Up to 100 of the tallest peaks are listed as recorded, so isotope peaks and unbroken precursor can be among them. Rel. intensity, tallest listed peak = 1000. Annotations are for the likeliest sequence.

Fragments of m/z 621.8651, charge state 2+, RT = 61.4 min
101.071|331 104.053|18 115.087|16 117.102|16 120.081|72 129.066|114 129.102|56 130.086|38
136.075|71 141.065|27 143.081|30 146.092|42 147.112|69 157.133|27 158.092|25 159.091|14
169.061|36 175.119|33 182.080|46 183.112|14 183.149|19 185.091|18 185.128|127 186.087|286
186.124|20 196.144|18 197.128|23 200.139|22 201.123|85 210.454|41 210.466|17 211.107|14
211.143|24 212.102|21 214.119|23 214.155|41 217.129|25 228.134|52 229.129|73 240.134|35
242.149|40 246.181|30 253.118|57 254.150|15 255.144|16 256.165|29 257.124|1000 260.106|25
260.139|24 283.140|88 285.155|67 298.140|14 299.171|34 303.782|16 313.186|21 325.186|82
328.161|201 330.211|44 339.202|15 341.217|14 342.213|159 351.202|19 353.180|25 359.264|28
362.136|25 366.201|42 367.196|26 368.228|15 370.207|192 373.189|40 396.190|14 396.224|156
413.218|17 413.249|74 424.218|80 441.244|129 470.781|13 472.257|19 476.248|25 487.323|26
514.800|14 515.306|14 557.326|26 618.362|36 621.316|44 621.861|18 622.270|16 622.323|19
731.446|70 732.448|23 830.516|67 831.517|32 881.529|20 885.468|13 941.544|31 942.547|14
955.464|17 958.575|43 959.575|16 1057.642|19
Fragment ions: y1+ 147.112, y2+ 246.181, y3+ 359.264, y4+ 487.323, y5+ 618.362, y6+ 731.446, y7+ 830.516, y8+ 958.575, y9+ 1057.642, b2+ 186.087, b3+ 285.155, b4+ 413.218, y1-H2O+ 129.102, y1-NH3+ 130.086, y8-NH3+ 941.544, b2-NH3+ 169.061, b4-NH3+ 396.190, a2+ 158.092, p++ 621.861, immonium Q 101.071, immonium M 104.053, y6+ M+1 732.448, y7+ M+1 831.517, y8-NH3+ M+1 942.547, y8+ M+1 959.575
Leading candidate: ANVQVLMQIVK (99%)
Chemical formula: C55H99N15O15S
Calculated mass: 1241.7166 Da
Error: -0.7 ppm
Matched intensity: 25%
Backbone bonds with an ion: 9 of 10
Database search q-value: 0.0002
Precursor neutral mass: 1241.716 Da
Stretches of unproven order: A1-N2

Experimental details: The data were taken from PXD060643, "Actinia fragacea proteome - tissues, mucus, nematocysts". Sample organism: Actinia fragacea. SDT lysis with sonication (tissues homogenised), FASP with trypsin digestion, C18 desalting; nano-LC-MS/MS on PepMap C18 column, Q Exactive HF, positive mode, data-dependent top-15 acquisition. Sample details: material: nematocysts; extract: SDT buffer protein extract, trypsin digest. The digest was prepared with trypsin. Which instrument? Q Exactive HF.